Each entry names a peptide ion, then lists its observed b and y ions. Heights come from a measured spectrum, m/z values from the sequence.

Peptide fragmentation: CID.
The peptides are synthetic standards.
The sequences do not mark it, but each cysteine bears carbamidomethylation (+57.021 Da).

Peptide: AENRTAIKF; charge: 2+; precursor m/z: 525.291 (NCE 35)
884.495 <60> "b8"
849.494 <20> "y7"
756.400 <999> "b7"
643.316 <140> "b6"
572.279 <20> "b5"
471.231 <20> "b4"
442.751 <80> "b8^2"
425.251 <230> "y7^2"
407.265 <30> "y3"
294.181 <140> "y2"
201.087 <10> "b2"
166.086 <20> "y1"

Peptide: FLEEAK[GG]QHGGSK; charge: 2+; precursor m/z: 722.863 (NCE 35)
1298.612 <80> "b11"
1211.580 <130> "b10"
1184.565 <500> "y10"
1154.559 <170> "b9"
1097.537 <450> "b8"
1055.523 <589> "y9"
960.479 <200> "b7"
926.480 <859> "y8"
855.443 <819> "y7"
832.420 <300> "b6"
649.810 <709> "b11^2"
613.305 <519> "y6"
606.294 <30> "b10^2"
592.786 <999> "y10^2"
590.282 <120> "b5"
577.783 <40> "b9^2"
549.272 <20> "b8^2"
528.265 <290> "y9^2"
519.245 <430> "b4"
485.247 <609> "y5"
463.744 <150> "y8^2"
428.225 <50> "y7^2"
416.714 <20> "b6^2"
390.202 <170> "b3"
348.188 <579> "y4"
291.166 <90> "y3"
261.160 <270> "b2"
234.145 <80> "y2"

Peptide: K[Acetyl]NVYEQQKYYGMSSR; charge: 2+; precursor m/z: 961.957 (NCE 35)
1748.795 <10> "b14"
1661.763 <10> "b13"
1638.758 <80> "y13"
1574.731 <100> "b12"
1539.690 <460> "y12"
1443.690 <40> "b11"
1386.669 <260> "b10"
1376.626 <400> "y11"
1247.584 <599> "y10"
1223.605 <270> "b9"
1119.525 <390> "y9"
1060.542 <100> "b8"
991.467 <529> "y8"
932.447 <180> "b7"
876.904 <120> "y14^2"
863.372 <999> "y7"
819.883 <290> "y13^2"
804.389 <100> "b6"
787.869 <50> "b12^2"
770.348 <140> "y12^2"
700.308 <729> "y6"
688.817 <20> "y11^2"
676.330 <80> "b5"
624.296 <20> "y10^2"
612.306 <20> "b9^2"
547.287 <50> "b4"
537.245 <390> "y5"
496.237 <20> "y8^2"
480.223 <80> "y4"
466.727 <20> "b7^2"
384.224 <220> "b3"
349.183 <80> "y3"
285.156 <50> "b2"

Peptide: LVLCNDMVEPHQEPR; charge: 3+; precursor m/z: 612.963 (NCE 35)
1074.496 <10> "b9"
945.453 <20> "b8"
892.427 <10> "y7"
862.398 <30> "y14^2"
812.864 <999> "y13^2"
783.358 <140> "b13^2"
763.385 <40> "y6"
756.322 <280> "y12^2"
715.344 <10> "b6"
676.307 <120> "y11^2"
600.317 <10> "b5"
561.772 <30> "y9^2"
529.273 <20> "y4"
496.251 <20> "y8^2"
486.274 <10> "b4"
446.717 <40> "y7^2"
382.196 <60> "y6^2"
326.244 <20> "b3"
272.172 <50> "y2"
213.160 <70> "b2"

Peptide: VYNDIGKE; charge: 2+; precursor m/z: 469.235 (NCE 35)
838.394 <110> "y7"
790.409 <160> "b7"
675.331 <999> "y6"
662.314 <50> "b6"
605.293 <150> "b5"
561.288 <160> "y5"
492.209 <120> "b4"
446.261 <170> "y4"
419.701 <40> "y7^2"
395.708 <20> "b7^2"
377.182 <60> "b3"
338.169 <10> "y6^2"
333.177 <210> "y3"
276.155 <30> "y2"
263.139 <310> "b2"
148.060 <70> "y1"

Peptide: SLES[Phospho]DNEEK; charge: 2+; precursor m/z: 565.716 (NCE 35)
984.319 <140> "b8"
930.309 <999> "y7"
855.277 <110> "b7"
801.266 <799> "y6"
726.234 <60> "b6"
634.268 <140> "y5"
612.191 <90> "b5"
522.200 <150> "y8^2"
519.241 <220> "y4"
497.164 <20> "b4"
465.658 <729> "y7^2"
405.198 <70> "y3"
330.166 <200> "b3"
317.638 <70> "y5^2"
276.155 <180> "y2"
260.124 <30> "y4^2"
201.123 <699> "b2"

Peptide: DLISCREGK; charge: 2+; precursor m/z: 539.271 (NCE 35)
931.430 <100> "b8"
874.409 <240> "b7"
849.425 <260> "y7"
745.366 <50> "b6"
736.341 <999> "y6"
649.309 <190> "y5"
589.265 <20> "b5"
489.278 <80> "y4"
481.758 <749> "y8^2"
466.219 <40> "b8^2"
437.708 <20> "b7^2"
429.234 <20> "b4"
425.216 <649> "y7^2"
373.187 <20> "b6^2"
368.674 <160> "y6^2"
342.202 <50> "b3"
333.177 <10> "y3"
325.158 <10> "y5^2"
245.143 <10> "y4^2"
229.118 <230> "b2"
204.134 <110> "y2"

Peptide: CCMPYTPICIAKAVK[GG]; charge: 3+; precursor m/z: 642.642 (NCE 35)
1367.562 <10> "b11"
1214.693 <30> "y10"
1183.440 <30> "b9"
1113.645 <50> "y9"
1023.410 <110> "b8"
1016.592 <40> "y8"
910.326 <50> "b7"
903.508 <360> "y7"
883.444 <40> "y14^2"
833.385 <490> "b14^2"
813.273 <460> "b6"
803.428 <280> "y13^2"
783.850 <190> "b13^2"
748.332 <60> "b12^2"
743.477 <230> "y6"
737.908 <420> "y12^2"
712.225 <140> "b5"
689.382 <50> "y11^2"
630.393 <619> "y5"
607.850 <220> "y10^2"
559.356 <589> "y4"
557.326 <999> "y9^2"
549.162 <70> "b4"
508.800 <40> "y8^2"
452.109 <350> "b3"
431.261 <70> "y3"
372.242 <60> "y6^2"
360.224 <90> "y2"
321.069 <80> "b2"
315.700 <20> "y5^2"
280.182 <50> "y4^2"
261.156 <440> "y1"
216.134 <20> "y3^2"

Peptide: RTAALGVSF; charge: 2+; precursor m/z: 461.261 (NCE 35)
765.414 <20> "y8"
756.436 <380> "b8"
669.404 <999> "b7"
593.329 <10> "y6"
570.336 <50> "b6"
522.292 <40> "y5"
513.314 <180> "b5"
409.208 <120> "y4"
400.230 <50> "b4"
378.722 <290> "b8^2"
352.187 <20> "y3"
335.206 <70> "b7^2"
329.193 <10> "b3"
253.118 <749> "y2"
166.086 <270> "y1"

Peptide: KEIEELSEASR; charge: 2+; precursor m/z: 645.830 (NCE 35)
1162.559 <759> "y10"
1116.542 <40> "b10"
1033.516 <999> "y9"
1029.510 <50> "b9"
958.473 <100> "b8"
920.432 <679> "y8"
829.430 <70> "b7"
791.389 <569> "y7"
742.398 <180> "b6"
662.347 <490> "y6"
629.314 <160> "b5"
581.783 <20> "y10^2"
549.263 <559> "y5"
500.271 <110> "b4"
479.740 <10> "b8^2"
462.231 <140> "y4"
371.229 <130> "b3"
333.188 <180> "y3"
262.151 <40> "y2"
258.145 <70> "b2"

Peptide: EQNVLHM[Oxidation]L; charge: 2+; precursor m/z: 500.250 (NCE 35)
868.398 <60> "b7"
742.392 <120> "y6"
721.363 <30> "b6"
628.349 <80> "y5"
584.304 <30> "b5"
529.280 <999> "y4"
471.220 <60> "b4"
435.729 <100> "y7^2"
434.703 <450> "b7^2"
416.196 <360> "y3"
372.151 <10> "b3"
371.699 <30> "y6^2"
361.185 <10> "b6^2"
279.137 <40> "y2"
258.108 <20> "b2"